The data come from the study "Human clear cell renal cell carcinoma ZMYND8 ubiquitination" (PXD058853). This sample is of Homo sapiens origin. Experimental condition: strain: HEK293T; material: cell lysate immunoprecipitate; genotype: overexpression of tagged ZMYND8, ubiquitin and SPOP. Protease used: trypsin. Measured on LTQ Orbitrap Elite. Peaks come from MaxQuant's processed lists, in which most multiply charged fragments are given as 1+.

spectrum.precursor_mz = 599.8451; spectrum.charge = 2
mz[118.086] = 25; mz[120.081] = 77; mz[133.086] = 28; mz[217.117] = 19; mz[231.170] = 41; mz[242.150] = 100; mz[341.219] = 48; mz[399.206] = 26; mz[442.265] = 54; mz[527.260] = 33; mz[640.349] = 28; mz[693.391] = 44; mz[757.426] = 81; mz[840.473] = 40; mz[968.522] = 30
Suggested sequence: IQVTPPGFQLV
Confidence: 99%
Modified residues: none
Molecular formula: C57H91N13O15
Theoretical neutral mass: 1197.6758 Da
Error: -0.1 ppm
Matched intensity: 89%
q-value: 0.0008
Protein: X-ray repair cross-complementing protein 6 (XRCC6, P12956)
Species: Homo sapiens
Fragment ions: 118.086 [y1], 231.170 [y2], 757.426 [y7], 242.150 [b2], 341.219 [b3], 442.265 [b4], 693.391 [b7], 840.473 [b8], 968.522 [b9], 527.260 [internal PPGFQ], 640.349 [internal PPGFQL], 120.081 [imm(F)]